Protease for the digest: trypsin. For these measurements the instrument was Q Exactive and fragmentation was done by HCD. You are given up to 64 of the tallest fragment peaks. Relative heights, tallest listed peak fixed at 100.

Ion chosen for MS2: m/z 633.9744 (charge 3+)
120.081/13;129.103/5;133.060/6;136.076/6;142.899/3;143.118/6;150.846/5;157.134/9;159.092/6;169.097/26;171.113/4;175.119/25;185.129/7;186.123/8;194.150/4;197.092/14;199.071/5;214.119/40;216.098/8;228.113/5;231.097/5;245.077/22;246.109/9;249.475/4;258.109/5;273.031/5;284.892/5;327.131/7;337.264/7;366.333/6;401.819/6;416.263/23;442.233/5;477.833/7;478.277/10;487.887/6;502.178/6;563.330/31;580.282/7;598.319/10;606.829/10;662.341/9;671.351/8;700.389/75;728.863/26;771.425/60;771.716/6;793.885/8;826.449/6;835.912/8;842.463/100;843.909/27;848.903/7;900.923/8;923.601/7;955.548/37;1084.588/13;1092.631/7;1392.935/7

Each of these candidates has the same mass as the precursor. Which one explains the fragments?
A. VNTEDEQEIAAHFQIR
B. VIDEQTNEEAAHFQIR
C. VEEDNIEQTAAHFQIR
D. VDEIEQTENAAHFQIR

Choice A, VNTEDEQEIAAHFQIR. Tally of matched b and y ions: 15 for A, 7 for B, 7 for C and 7 for D.

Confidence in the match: 0.90
Peaks accounted for: Imm-F at 120.081 | int IA-CO at 157.134 | y1 at 175.119 | int IA at 185.129 | a2 at 186.123 | b2-NH3 at 197.092 | b2 at 214.119 | int NT at 216.098 | int TE at 231.097 | int ED at 245.077 | int EQ at 258.109 | y3 at 416.263 | int QEIA at 442.233 | y8^2+ at 478.277 | int EDEQ at 502.178 | y4 at 563.330 | y10-NH3^2+ at 598.319 | y10^2+ at 606.829 | y11-H2O^2+ at 662.341 | y11^2+ at 671.351 | y5 at 700.389 | y12^2+ at 728.863 | y6 at 771.425 | y7 at 842.463 | y14^2+ at 843.909 | y15^2+ at 900.923 | y8 at 955.548 | y9 at 1084.588